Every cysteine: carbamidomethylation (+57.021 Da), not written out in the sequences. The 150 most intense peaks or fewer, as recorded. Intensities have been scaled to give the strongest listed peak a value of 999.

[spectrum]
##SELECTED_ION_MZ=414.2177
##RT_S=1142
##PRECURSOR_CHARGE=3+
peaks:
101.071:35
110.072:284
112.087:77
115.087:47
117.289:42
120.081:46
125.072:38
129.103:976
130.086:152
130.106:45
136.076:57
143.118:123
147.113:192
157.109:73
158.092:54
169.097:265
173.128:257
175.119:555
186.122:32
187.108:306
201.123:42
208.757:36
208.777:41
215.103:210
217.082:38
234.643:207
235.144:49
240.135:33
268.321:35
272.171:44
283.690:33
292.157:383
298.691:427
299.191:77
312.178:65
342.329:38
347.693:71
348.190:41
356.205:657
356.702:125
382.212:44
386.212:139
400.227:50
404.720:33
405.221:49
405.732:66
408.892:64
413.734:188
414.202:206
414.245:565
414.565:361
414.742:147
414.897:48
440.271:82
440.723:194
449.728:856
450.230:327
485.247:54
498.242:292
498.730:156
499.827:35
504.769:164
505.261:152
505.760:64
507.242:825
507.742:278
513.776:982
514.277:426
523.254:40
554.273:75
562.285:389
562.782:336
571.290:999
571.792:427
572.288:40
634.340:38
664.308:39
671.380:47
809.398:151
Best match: VDSIDDRHRK
Confidence: very high, 99%
Modified residues: none
Elemental formula: C50H85N19O18
Mass error: -0.6 ppm
Intensity explained: 51%
Species: Homo sapiens
Marked peaks: 110.072 imm(H), 112.087 imm(R-NH3), 129.103 y_1-H2O, 130.086 y_1-NH3, 130.106 y_1-H2O 13C, 147.113 y_1, 173.128 internal SI-CO, 187.108 a_2, 201.123 internal SI, 215.103 b_2, 298.691 y_4 2+, 299.191 y_4 2+ 13C, 347.693 y_5-NH3 2+, 356.205 y_5 2+, 440.271 y_3, 504.769 y_8-H2O 2+, 505.261 y_8-NH3 2+, 505.760 y_8-NH3 2+ 13C, 513.776 y_8 2+, 514.277 y_8 2+ 13C, 562.285 y_9-H2O 2+, 562.782 y_9-H2O 2+ 13C, 571.290 y_9 2+, 571.792 y_9 2+ 13C, 572.288 y_9 2+ 13C2, 809.398 y_6-NH3

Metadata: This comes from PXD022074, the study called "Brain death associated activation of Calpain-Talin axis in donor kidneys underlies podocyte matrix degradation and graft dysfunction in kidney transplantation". The origin of the sample is Homo sapiens. Sample conditions: run type: fraction series; material: kidney cortex biopsy, pooled; fraction: gel slice 05. The proteins had been digested by trypsin. Mass spectrometer: Q Exactive HF.